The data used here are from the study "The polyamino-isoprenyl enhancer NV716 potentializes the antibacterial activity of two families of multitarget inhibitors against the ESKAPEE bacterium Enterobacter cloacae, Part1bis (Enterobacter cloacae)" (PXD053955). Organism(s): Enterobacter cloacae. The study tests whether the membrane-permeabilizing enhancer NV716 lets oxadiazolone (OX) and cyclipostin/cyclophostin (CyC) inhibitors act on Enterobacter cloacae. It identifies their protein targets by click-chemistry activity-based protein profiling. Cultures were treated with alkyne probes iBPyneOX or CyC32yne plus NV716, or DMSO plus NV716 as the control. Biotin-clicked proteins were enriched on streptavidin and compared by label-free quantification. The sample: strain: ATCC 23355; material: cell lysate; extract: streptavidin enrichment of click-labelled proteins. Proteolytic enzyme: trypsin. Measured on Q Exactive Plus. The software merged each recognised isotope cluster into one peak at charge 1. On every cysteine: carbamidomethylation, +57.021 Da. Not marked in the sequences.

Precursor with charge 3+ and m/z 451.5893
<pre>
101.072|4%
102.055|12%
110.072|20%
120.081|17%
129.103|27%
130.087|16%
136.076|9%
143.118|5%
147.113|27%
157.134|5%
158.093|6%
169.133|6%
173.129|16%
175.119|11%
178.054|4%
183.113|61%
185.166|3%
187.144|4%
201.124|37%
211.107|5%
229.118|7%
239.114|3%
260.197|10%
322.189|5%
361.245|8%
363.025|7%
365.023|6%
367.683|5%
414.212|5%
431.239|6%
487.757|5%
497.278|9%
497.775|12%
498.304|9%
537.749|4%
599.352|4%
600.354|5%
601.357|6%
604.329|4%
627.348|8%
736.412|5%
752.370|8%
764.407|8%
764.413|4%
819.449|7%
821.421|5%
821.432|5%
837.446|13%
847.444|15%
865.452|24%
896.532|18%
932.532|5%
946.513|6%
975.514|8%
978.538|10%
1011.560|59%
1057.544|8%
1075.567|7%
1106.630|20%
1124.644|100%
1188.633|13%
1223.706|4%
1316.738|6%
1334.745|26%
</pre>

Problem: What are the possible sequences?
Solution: EVIDRLEHTLK
How sure: very strong

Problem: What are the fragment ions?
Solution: a1+ = 102.06, immonium H = 110.07, y1-H2O+ = 129.10, y1-NH3+ = 130.09, y1+ = 147.11, a2+ = 201.12, b2-H2O+ = 211.11, b2+ = 229.12, int(HT) = 239.11, y2+ = 260.20, y3+ = 361.25, b8-H2O++ = 487.76, y8-H2O++ = 497.28, y8-NH3++ = 497.78, y4+ = 498.30, y5+ = 627.35, b7-H2O+ = 837.45, y7+ = 896.53, y8+ = 1011.56, y9-H2O+ = 1106.63, y9+ = 1124.64, b10-H2O+ = 1188.63, y10+ = 1223.71

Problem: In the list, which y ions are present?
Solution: y1, y2, y3, y4, y5, y7, y8, y9 and y10.

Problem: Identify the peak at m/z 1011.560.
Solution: The ion observed at m/z 1011.560 is y8+. It represents the last 8 residues (DRLEHTLK), charge 1+.